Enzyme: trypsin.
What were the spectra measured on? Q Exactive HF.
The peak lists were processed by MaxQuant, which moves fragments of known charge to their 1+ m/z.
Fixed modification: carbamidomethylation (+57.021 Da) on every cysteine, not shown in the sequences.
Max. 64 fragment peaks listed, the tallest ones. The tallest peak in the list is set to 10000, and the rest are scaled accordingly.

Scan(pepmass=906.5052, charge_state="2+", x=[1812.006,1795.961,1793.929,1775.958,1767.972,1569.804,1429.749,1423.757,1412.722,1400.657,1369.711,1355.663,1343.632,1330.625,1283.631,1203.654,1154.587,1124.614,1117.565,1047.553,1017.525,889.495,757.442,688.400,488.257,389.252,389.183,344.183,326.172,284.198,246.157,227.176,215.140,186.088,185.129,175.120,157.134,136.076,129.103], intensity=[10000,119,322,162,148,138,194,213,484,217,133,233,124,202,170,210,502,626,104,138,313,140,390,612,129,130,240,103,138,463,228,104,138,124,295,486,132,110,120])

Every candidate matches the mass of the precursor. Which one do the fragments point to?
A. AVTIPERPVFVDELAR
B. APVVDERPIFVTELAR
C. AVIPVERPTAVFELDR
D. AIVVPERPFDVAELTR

AIVVPERPFDVAELTR, candidate D. How many b and y ions match? 2 for A, 4 for B, 4 for C and 10 for D.

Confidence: 99%
Peak labels:
mz,ion
157.134,a2
175.120,y1
185.129,b2
284.198,b3
326.172,int(VPE)
344.183,int(ELT)
389.252,y3
688.400,y6
1047.553,y9
1124.614,b10
1203.654,y10
1412.722,y12-NH3
1423.757,b13
1429.749,y12
1812.006,precursor